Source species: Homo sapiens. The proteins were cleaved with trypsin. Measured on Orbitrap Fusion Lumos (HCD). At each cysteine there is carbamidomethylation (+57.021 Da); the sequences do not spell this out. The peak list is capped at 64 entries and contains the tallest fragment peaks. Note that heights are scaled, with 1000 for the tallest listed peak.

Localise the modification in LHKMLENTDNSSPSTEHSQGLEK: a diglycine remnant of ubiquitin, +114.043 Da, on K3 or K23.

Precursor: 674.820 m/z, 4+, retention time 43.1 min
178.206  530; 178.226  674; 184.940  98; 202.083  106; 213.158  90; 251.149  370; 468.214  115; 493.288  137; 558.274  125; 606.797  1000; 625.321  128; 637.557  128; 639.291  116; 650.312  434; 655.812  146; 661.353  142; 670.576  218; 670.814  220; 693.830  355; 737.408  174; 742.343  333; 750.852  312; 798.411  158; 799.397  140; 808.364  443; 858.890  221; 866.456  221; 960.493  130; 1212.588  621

Supporting ion data: y11++ at 606.797, y15++ at 808.364 and y11 at 1212.588. Fit: K3, not K23. The site is K3, and the peptide is written LHK(+114.04)MLENTDNSSPSTEHSQGLEK.

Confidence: firm, 99%
What each peak is: 202.08: int. NS, 251.15: b2, 493.29: b3, 558.27: y10++, 606.80: y11++, 650.31: y12++, 655.81: b10++, 661.35: y6, 693.83: y13++, 737.41: b5, 742.34: y14-NH3++, 750.85: y14++, 798.41: y7, 808.36: y15++, 858.89: y16++, 866.46: b6, 1212.59: y11